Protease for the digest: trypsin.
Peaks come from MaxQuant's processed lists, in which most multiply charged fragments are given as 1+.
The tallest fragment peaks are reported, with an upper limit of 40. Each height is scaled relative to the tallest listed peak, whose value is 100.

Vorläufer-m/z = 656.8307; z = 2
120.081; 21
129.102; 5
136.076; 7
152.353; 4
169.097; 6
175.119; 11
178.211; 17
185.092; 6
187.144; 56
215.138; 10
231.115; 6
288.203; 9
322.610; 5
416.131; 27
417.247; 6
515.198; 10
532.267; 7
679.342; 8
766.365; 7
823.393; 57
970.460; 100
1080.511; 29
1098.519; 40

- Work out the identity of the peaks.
  Imm-F (120.081), y1 (175.119), a2 (187.144), b2 (215.138), y2 (288.203), y3 (417.247), y4 (532.267), y5 (679.342), y6 (766.365), y7 (823.393), y8 (970.460), y9-18 (1080.511), y9 (1098.519)

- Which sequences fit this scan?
    TLQFGSFDEIR | confident, 99%

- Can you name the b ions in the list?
  b2.

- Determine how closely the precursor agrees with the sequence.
  Theoretical m/z = 656.8302, thus error = +0.7 ppm.